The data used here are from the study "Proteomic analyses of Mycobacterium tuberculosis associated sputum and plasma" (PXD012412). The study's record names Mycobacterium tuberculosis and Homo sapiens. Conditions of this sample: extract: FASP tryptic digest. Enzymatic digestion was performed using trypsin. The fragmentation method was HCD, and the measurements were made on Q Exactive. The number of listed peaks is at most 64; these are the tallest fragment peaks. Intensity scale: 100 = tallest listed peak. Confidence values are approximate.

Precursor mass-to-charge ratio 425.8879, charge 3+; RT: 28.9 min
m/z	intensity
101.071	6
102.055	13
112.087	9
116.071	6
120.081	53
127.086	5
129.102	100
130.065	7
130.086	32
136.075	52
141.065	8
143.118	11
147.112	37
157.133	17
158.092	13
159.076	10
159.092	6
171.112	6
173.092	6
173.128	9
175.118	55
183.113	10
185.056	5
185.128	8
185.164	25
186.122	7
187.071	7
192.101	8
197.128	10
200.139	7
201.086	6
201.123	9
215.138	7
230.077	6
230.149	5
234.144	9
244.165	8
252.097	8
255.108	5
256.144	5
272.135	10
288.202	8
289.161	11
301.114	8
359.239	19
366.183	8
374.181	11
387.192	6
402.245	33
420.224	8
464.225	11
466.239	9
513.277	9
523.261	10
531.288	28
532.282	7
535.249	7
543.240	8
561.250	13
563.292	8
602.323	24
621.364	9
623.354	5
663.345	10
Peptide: N(deam)TKSEIAELNR
Reliability: 95%
PTMs: deamidation on N1 | Chemical formula: C52H90N16O21 | Matched intensity: 26% | Backbone bonds with an ion: 7 of 10 | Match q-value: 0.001 | Protein: Keratin, type II cytoskeletal 4 (KRT4, P19013) | Position in protein: 350-360
Assigned peaks:
m/z 175.118: y1 +R
m/z 289.161: y2 +N
m/z 402.245: y3 +L
m/z 531.288: y4 +E
m/z 602.323: y5 +A
m/z 173.092: b3++ +N(deam)TK
m/z 561.250: b5 +SE
m/z 158.092: y1-NH3
m/z 272.135: y2-NH3
m/z 513.277: y4-H2O
m/z 543.240: b5-H2O
m/z 102.055: imm(E)
m/z 112.087: imm(R-NH3)